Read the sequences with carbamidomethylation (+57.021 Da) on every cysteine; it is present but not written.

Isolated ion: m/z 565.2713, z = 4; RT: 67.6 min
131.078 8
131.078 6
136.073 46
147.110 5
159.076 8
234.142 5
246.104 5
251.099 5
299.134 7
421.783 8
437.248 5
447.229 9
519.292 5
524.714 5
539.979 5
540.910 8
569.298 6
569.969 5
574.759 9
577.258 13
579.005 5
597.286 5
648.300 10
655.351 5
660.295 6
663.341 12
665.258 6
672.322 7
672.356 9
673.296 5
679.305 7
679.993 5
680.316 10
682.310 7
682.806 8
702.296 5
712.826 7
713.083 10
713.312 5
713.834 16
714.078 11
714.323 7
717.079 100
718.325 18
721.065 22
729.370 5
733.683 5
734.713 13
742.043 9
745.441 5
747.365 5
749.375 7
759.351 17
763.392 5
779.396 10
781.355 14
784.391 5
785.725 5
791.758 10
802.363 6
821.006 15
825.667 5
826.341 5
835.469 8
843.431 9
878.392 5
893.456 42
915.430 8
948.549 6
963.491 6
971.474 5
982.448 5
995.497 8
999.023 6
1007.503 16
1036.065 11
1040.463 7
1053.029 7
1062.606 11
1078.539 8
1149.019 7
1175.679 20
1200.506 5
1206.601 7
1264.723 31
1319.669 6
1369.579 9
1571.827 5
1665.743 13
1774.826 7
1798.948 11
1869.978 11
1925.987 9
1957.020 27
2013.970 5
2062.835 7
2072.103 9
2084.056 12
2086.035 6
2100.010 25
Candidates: {"SASAGLDTVVLQANPNYWVSK with a calcium ion in place of two protons (+37.947 Da); the site is not settled": "90%"}
Protein match: PepT family ABC transporter substrate-binding component (CSP5_1067, A0A1N5UQ54)
Protein positions: 278-298
Species: Cuniculiplasma divulgatum
Ions assigned: 147.110 is y1 | 234.142 is y2 | 519.292 is y4 | 893.456 is y7 | 447.229 is y7 2+ | 1007.503 is y8 | 1078.539 is y9 | 1206.601 is y10 | 1319.669 is y11 | 971.474 is y17 2+ | 2100.010 is y19 | 159.076 is b2 | 246.104 is b3 | 299.134 is b4-H2O | 136.073 is Imm-Y

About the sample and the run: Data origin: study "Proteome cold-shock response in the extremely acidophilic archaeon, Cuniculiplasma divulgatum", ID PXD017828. Sample origin: Cuniculiplasma divulgatum. Sample conditions: strain: S5 (JCM 30642T); material: cells; medium: modified DSMZ medium 88. The peptides result from digestion with trypsin.